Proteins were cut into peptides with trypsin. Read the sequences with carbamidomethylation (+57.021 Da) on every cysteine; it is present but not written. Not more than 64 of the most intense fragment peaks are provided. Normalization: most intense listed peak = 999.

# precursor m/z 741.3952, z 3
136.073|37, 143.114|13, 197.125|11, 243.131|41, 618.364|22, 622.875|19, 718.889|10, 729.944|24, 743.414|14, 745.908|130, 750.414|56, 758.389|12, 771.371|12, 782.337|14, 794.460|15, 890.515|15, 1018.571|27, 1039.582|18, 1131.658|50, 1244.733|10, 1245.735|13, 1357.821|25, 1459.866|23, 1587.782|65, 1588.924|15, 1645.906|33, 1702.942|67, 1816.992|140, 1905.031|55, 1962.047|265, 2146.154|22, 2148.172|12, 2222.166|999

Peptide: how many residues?
Residue count: 20.

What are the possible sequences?
ELYNDETLLIQSGKPVGAFK, firm

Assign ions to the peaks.
618.364: y6, 890.515: y9, 1018.571: y10, 1131.658: y11, 1244.733: y12, 622.875: y12^2, 1357.821: y13, 729.944: y14^2, 794.460: y15^2, 1702.942: y16, 1816.992: y17, 243.131: b2, 1962.047: y18-H2O, 1587.782: b14-NH3, 2222.166: p, 1245.735: y12 iso1